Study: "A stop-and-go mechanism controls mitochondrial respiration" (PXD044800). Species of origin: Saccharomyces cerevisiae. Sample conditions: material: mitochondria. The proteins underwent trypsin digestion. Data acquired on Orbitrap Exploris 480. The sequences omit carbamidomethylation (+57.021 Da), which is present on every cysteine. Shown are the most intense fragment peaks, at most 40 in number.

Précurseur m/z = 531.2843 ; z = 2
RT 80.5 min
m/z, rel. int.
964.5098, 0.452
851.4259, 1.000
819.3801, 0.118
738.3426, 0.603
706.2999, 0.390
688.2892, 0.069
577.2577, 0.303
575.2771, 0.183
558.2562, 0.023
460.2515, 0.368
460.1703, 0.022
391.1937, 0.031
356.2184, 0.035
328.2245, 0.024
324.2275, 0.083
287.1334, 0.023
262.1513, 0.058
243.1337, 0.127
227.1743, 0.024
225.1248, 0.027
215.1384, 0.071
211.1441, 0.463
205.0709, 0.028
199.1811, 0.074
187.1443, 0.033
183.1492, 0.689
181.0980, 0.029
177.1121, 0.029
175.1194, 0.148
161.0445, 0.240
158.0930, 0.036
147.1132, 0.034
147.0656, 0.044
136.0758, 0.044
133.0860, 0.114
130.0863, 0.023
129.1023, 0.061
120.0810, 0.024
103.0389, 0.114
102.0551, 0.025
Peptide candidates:
1. PLLYDGVER, probability 99%
Monoisotopic mass: 1060.5553 Da; Mass error: -1.2 ppm; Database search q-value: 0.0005; Protein match: Cytochrome b-c1 complex subunit 2, mitochondrial (QCR2, P07257); Location: 158-166; Organism: Saccharomyces cerevisiae
Explained peaks: 175.12 y1, 460.25 y4, 575.28 y5, 738.34 y6, 851.43 y7, 964.51 y8, 211.14 b2, 324.23 b3, 158.09 y1-17, 287.13 y2-17, 558.26 y5-17, 183.15 a2, 199.18 int(LL-28), 227.17 int(LL), 102.06 E immonium, 136.08 Y immonium